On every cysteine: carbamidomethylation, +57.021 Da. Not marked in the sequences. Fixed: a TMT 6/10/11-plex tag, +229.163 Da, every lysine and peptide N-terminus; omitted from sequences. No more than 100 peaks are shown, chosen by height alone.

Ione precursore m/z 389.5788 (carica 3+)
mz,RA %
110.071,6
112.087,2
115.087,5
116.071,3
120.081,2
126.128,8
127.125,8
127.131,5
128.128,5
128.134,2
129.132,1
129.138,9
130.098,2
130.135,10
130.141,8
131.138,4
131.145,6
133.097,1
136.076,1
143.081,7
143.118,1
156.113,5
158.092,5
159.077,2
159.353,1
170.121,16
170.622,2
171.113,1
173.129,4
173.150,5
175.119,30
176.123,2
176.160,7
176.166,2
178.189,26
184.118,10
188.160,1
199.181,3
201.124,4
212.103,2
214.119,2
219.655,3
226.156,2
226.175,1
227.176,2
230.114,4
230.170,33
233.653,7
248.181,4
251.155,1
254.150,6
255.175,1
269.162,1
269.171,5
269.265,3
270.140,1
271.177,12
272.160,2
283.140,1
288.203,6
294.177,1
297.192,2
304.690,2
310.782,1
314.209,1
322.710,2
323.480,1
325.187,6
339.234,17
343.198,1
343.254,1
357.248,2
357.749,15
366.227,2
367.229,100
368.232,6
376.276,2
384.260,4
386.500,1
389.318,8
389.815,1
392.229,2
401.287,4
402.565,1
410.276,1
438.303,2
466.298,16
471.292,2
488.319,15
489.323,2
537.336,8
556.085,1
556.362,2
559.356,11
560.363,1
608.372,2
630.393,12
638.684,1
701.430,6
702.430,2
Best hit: HVAAASLIR, 0.99
Modifications: only the fixed ones; Elemental formula: C49[13C]4H92N15[15N]O13; Error: +1.0 ppm; Cleavages seen: 8 of 8; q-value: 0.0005; Source protein: Huntingtin (HTT, P42858); Organism: Homo sapiens; Neutral mass: 1165.715 Da; Order taken from the database: none
Assignments:
110.07 imm(H)
112.09 imm(R-NH3)
115.09 internal-AA-CO
126.13 reporter
127.13 reporter
127.13 reporter
128.13 reporter
128.13 reporter
129.13 reporter
129.14 reporter
130.14 reporter
130.14 reporter
131.14 reporter
131.15 reporter
143.08 internal-AA
143.12 internal-VA-CO
158.09 y1-NH3
159.08 internal-AS
171.11 internal-VA
173.13 internal-SL-CO
175.12 y1
176.12 y1 iso1
184.12 b1^2
199.18 internal-LI-CO
201.12 internal-SL
212.10 internal-AAS-H2O
214.12 internal-AAA
227.18 internal-LI
230.11 internal-AAS
230.17 intact tag
233.65 b2^2
254.15 internal-ASL-H2O
269.17 b3^2
271.18 y2-NH3
272.16 internal-ASL
288.20 y2
304.69 b4^2
314.21 internal-SLI
339.23 a1
343.20 internal-AASL
367.23 b1
368.23 b1 iso1
384.26 y3-NH3
401.29 y3
438.30 a2
466.30 b2
471.29 y4-NH3
488.32 y4
489.32 y4 iso1
537.34 b3
559.36 y5
560.36 y5 iso1
608.37 b4
630.39 y6
701.43 y7
702.43 y7 iso1

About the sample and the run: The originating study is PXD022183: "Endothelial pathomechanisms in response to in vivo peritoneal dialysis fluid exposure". The sample originates from Homo sapiens. The sample was digested using trypsin. Fragmentation was carried out by HCD, with Q Exactive as the instrument.